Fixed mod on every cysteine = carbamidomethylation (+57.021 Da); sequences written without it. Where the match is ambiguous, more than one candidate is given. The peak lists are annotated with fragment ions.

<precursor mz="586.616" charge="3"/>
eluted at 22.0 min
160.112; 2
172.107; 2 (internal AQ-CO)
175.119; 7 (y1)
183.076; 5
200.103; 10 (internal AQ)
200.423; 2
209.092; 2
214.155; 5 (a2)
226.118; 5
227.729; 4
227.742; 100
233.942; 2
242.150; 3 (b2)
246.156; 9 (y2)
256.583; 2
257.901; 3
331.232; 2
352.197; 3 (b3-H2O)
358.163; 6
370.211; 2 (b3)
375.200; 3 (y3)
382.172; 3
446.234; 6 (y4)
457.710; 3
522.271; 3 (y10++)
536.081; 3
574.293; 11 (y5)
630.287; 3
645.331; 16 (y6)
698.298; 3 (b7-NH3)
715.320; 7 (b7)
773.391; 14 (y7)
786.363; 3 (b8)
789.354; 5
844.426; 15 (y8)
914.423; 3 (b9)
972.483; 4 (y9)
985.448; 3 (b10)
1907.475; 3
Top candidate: QIQGCGAAQAQAQAEAR, probability 0.99
Calculated monoisotopic mass: 1756.8275 Da | Bond coverage: 12 of 16 | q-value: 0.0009 | Neutral mass: 1756.826 Da | Specificity: one end was not made by the enzyme

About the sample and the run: The digesting enzyme was trypsin. Precursors were fragmented using HCD.